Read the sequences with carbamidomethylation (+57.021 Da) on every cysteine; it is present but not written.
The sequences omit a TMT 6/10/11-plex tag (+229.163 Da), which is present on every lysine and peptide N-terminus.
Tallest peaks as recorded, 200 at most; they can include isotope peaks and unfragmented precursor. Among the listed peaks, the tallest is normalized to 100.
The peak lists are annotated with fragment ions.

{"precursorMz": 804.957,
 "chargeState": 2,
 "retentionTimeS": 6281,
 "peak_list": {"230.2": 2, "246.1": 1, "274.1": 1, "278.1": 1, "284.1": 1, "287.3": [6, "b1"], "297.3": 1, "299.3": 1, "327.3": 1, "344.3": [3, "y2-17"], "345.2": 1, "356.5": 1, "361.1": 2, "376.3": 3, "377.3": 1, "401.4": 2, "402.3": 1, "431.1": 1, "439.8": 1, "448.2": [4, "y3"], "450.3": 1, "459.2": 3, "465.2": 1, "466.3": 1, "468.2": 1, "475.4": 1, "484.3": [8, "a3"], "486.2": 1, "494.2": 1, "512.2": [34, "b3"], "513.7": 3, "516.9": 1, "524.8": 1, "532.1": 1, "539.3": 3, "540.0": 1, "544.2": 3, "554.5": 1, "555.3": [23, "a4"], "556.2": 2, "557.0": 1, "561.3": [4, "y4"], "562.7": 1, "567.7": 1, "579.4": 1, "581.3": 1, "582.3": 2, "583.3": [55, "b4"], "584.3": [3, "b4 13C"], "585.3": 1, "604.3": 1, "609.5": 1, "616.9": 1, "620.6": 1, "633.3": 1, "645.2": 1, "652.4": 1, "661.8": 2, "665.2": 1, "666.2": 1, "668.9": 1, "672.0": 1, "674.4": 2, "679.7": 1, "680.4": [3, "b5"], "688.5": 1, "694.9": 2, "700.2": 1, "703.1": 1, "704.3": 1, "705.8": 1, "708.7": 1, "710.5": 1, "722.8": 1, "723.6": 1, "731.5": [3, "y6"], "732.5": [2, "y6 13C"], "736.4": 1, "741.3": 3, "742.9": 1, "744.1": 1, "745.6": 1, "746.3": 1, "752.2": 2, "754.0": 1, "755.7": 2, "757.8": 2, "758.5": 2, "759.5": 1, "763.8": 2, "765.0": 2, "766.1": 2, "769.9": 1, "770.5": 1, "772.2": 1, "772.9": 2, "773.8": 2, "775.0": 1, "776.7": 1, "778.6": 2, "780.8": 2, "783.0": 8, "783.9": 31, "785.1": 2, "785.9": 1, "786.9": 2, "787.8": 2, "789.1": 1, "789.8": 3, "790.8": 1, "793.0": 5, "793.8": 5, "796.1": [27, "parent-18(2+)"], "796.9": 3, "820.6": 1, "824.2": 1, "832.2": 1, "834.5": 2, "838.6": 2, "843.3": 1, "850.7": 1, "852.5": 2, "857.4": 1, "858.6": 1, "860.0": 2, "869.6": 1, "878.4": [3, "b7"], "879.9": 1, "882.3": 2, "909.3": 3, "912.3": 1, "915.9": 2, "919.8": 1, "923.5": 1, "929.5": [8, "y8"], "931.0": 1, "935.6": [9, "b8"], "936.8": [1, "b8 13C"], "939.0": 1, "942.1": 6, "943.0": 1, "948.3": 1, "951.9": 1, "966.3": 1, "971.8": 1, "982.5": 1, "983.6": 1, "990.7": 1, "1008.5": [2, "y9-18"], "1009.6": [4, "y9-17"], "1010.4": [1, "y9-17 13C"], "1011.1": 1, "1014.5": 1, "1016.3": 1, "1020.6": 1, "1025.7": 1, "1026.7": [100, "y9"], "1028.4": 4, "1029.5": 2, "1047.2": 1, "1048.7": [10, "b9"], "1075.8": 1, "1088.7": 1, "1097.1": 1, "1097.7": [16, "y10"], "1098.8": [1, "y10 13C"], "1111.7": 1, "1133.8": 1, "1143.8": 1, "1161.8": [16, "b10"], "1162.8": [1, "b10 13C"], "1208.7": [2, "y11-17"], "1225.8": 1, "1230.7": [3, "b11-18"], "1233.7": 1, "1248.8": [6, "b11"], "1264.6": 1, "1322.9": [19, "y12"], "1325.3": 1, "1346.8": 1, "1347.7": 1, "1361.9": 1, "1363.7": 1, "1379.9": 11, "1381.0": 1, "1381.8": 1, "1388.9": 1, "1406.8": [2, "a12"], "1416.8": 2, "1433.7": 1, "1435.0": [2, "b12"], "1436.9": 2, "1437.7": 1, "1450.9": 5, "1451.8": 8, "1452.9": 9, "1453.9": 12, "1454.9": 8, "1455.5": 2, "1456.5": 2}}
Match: GPQAPPTGIISWR
How sure: 0.99
PTMs: only the fixed ones
Calculated monoisotopic mass: 1607.8987 Da
Share of listed intensity explained: 55%
Bonds covered: 10 of 12
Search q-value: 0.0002
Source protein: Adaptor protein complex 1 (AP-1) (PAPYR_3422, A0ABQ8UMI6)
Residues: 148-160
Species: Paratrimastix pyriformis
Observed mass: 1607.899 Da
Residues the ladder does not order: P2-Q3, P6-T7

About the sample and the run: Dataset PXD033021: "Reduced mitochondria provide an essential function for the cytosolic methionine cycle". Organism(s): Paratrimastix pyriformis. Experimental condition: material: cells; tmt channels: differential centrifugation subcellular fractions (LOPIT). The protease used was trypsin. Data were collected with CID fragmentation on Orbitrap Fusion. MS2 resolution: low (0.5 m/z tolerance).